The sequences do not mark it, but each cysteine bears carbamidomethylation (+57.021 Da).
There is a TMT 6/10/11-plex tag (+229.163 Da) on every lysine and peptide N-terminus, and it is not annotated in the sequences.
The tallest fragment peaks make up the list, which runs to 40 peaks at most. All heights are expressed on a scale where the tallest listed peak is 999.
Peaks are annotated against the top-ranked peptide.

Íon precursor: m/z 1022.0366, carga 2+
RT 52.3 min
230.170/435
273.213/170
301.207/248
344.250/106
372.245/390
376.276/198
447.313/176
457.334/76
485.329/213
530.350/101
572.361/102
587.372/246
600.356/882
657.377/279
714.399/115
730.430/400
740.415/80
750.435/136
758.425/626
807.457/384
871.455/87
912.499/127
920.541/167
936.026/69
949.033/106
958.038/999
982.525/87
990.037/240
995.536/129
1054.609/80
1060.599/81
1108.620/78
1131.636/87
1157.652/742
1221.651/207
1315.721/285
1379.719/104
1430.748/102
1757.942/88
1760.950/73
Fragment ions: 376.276 (y1 +K) | 447.313 (y2 +A) | 871.455 (y6) | 301.207 (b1 +A) | 372.245 (b2 +A) | 485.329 (b3 +L) | 600.356 (b4 +D) | 657.377 (b5 +G) | 758.425 (b6 +T) | 912.499 (b8 +PG) | 530.350 (y3-CH4SO) | 587.372 (y4-CH4SO) | 750.435 (y5-CH4SO) | 807.457 (y6-CH4SO) | 920.541 (y7-CH4SO) | 1221.651 (y10-CH4SO) | 1379.719 (y12-CH4SO) | 740.415 (b6-H2O) | 995.536 (b9-CH4SO) | 1108.620 (b10-CH4SO) | 273.213 (a1) | 344.250 (a2) | 457.334 (a3) | 572.361 (a4) | 730.430 (a6) | 990.037 (parent-CH4SO++) | 230.170 (tag ion)
Suggested sequence: AALDGTPGM(ox)IGYGM(ox)AK
Match confidence: 99%
Alternative assignments: -
Mods: oxidation on M9 and oxidation on M14; Elemental formula: C83[13C]8H149N19[15N]2O27S2; Monoisotopic mass: 2042.0582 Da; Precursor error: +0.2 ppm; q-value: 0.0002; Protein: Dihydropteridine reductase (Qdpr, Q8BVI4); Protein positions: 136-151; Neutral mass: 2042.059 Da

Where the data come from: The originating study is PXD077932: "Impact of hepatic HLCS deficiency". The sample was sourced from Mus musculus. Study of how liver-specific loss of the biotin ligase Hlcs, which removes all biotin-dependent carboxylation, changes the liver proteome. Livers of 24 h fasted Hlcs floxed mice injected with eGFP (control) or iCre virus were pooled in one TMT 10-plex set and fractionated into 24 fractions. Proteins were cut into peptides with trypsin. Mass spectrometer Orbitrap Fusion Lumos, fragmentation HCD.